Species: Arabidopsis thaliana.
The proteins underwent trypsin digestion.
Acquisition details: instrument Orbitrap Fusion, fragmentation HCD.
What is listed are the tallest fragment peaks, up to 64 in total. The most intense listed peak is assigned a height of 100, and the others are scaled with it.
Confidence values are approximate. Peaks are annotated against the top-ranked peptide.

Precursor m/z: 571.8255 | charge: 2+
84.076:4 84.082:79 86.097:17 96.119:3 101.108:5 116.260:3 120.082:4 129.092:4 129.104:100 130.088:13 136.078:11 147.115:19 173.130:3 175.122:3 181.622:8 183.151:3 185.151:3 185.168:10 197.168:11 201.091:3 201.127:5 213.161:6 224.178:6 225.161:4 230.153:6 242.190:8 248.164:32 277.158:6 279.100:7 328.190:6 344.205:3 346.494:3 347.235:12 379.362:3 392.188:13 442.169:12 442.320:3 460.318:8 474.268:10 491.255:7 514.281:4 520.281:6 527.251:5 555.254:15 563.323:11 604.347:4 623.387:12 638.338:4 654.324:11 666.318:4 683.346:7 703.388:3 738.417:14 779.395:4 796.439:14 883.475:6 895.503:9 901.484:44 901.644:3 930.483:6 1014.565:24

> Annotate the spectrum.
147.12 y1; 248.16 y2; 347.24 y3; 460.32 y4; 623.39 y5; 738.42 y6; 901.48 y7; 1014.57 y8; 242.19 b2; 520.28 b4; 683.35 b5; 796.44 b6; 895.50 b7; 129.10 y1-H2O; 130.09 y1-NH3; 230.15 y2-H2O; 883.48 y7-H2O; 224.18 b2-H2O; 225.16 b2-NH3; 666.32 b5-NH3; 779.40 b6-NH3; 101.11 a1; 563.32 parent-NH3 2+; 173.13 int VT-CO; 185.17 int LV-CO; 201.13 int VT; 213.16 int LV; 277.16 int LY; 279.10 int YD; 392.19 int LYD; 442.17 int YDY; 491.26 int DYLV; 555.25 int LYDY; 84.08 Imm-K-NH3; 86.10 Imm-L/I; 136.08 Imm-Y

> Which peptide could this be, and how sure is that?
KLYDYLVTK
Estimated probability: 99%
Alternative assignments: -

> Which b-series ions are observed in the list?
b2, b4, b5, b6 and b7.

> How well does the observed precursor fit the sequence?
Against the calculated m/z of 571.8264, the error is -1.6 ppm.